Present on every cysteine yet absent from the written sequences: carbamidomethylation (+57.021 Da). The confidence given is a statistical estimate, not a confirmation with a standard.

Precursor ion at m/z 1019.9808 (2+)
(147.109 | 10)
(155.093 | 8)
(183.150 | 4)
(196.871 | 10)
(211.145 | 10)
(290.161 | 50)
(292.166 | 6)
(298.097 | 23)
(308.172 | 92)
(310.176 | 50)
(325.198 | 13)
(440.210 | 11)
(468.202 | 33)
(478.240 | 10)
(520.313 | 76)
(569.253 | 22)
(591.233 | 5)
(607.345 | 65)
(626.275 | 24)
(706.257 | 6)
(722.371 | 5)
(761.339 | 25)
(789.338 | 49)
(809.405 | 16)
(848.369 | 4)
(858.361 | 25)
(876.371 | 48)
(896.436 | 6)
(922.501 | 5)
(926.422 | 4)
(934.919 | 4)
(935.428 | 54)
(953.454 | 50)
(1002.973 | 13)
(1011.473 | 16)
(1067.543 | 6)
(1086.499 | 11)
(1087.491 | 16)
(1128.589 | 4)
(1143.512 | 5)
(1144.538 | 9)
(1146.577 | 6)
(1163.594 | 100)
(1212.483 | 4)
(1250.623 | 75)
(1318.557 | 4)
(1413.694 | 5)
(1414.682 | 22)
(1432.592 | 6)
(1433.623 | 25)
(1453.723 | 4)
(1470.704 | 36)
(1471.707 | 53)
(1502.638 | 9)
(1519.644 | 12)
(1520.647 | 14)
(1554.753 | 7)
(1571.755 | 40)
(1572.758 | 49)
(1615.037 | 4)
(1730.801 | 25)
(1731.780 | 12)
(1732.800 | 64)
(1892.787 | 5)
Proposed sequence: GIHCTGYSPLGSSDSPLYK - 0.99
Calculated monoisotopic mass: 2037.9466 Da; Error: +0.2 ppm; Bond coverage: 14 of 18; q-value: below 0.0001; Protein match: NADP-dependent oxidoreductase domain-containing protein (SMACR_01090, A0A8S8ZGU4); Position in protein: 220-238; Observed mass: 2037.947 Da
Peak annotations: 1163.594 y11 | 308.172 b3 | 520.313 y4 | 1250.623 y12 | 607.345 y5 | 1471.707 y14 isotope | 310.176 y2 | 953.454 y9 | 290.161 b3-H2O | 1572.758 y15 isotope | 789.338 b7 | 876.371 b8 | 1571.755 y15 | 1470.704 y14 | 468.202 b4 | 761.339 a7 | 858.361 b8-H2O | 626.275 b6 | 298.097 HC internal | 569.253 b5 | 809.405 y7 | 1011.473 precursor-NH3 2+ | 1520.647 b15 isotope | 1519.644 b15 | 1731.780 y16 | 1086.499 b10 | 440.210 a4 | 211.145 PL internal | 1554.753 y15-NH3 | 896.436 y8 | 292.166 y2-H2O | 1146.577 y11-NH3 | 722.371 y6 | 1143.512 b11 | 1413.694 y13 | 926.422 y17-NH3 2+ | 183.150 PL-CO internal | 934.919 y17 2+ | 848.369 a8

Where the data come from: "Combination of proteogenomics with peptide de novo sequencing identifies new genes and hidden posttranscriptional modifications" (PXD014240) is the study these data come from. Sample from Sordaria macrospora. The sample: strain: R19027 (wild type); genotype: wild type; genome: PRJNA391581; material: mycelium; time: 7 days; medium: BMM liquid medium; method: trypsin digestion, pH 8. Proteins were subjected to digestion with trypsin.